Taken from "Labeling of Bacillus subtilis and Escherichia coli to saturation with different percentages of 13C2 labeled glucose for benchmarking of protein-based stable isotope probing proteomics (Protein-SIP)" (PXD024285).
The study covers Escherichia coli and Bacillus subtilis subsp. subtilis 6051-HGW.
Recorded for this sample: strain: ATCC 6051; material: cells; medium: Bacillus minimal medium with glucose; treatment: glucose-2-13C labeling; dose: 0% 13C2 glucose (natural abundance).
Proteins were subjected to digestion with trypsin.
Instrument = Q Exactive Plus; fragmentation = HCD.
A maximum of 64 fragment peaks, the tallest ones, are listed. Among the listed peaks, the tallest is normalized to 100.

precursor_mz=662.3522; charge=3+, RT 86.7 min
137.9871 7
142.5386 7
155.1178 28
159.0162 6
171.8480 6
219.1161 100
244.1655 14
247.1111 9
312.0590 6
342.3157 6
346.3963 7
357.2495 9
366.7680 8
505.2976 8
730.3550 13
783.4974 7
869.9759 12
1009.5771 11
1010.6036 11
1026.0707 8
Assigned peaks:
y2 +PK 244.1655
y3 +L 357.2495
y7 783.4974
y9++ +PE 505.2976
y15++ 869.9759
b2 +M[Oxidation]V 247.1111
a2 219.1161
internal-PDNKQF 730.3550
Best candidate: M[Oxidation]VPDNKQFPEVLVDLPK
ID confidence: high
Molecular formula: C90H145N21O27S | Bonds covered: 5 of 16 | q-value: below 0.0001 | Protein's organism: Bacillus subtilis | Observed mass: 1984.035 Da | Stretches of unproven order: M1-V2, P3-F8, P9-E10, V11-D14, P16-K17